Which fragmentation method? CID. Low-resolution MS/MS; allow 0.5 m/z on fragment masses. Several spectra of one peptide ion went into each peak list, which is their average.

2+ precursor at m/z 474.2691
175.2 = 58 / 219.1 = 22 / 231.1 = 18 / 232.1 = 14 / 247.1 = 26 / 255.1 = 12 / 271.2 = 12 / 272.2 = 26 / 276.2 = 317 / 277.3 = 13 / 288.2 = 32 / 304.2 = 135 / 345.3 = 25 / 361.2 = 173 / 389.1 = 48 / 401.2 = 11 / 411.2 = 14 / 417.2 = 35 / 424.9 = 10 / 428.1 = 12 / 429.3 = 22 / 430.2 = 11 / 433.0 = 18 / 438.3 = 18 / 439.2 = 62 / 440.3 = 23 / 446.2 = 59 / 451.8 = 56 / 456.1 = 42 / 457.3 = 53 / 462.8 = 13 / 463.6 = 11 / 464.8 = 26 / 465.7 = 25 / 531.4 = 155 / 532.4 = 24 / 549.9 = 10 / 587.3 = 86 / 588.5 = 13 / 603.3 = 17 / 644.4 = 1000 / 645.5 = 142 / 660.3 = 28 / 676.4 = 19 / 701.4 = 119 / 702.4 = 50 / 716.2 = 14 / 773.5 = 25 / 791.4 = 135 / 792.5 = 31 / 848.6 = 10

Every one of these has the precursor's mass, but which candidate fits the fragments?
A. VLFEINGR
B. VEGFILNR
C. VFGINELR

Pick C, VFGINELR.

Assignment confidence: 0.99
Peak assignments: y1 at 175.2, a2 at 219.1, b2 at 247.1, a3 at 276.2, y2 at 288.2, b3 at 304.2, y4 or b5 at 531.4, y5 at 644.4, y5 isotope at 645.5, b6 at 660.3, y6 at 701.4, y6 isotope at 702.4, b7 at 773.5